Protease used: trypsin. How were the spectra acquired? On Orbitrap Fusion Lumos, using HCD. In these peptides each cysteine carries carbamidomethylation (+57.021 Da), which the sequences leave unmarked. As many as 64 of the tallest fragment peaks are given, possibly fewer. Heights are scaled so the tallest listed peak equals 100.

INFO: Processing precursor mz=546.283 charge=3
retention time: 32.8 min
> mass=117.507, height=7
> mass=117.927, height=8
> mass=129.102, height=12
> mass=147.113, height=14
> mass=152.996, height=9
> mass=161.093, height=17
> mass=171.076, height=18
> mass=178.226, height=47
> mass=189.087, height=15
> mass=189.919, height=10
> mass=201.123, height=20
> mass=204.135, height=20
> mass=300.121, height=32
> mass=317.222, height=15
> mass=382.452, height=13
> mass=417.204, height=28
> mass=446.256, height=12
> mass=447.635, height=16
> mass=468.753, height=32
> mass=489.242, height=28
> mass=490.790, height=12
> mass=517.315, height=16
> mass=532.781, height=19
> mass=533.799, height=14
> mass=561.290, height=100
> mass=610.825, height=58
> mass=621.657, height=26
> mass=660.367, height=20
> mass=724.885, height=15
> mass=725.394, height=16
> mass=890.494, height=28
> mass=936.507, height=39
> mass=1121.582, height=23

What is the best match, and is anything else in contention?
STEVVGGAPQHEQIGK (very high, 99%)

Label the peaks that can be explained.
y1-H2O at 129.102, y1 at 147.113, a2 at 161.093, b2-H2O at 171.076, b2 at 189.087, y2 at 204.135, b3-H2O at 300.121, y3 at 317.222, b4 at 417.204, y8²⁺ at 468.753, y10²⁺ at 532.781, y11²⁺ at 561.290, y12²⁺ at 610.825, y13²⁺ at 660.367, y14²⁺ at 724.885, y8 at 936.507, y11 at 1121.582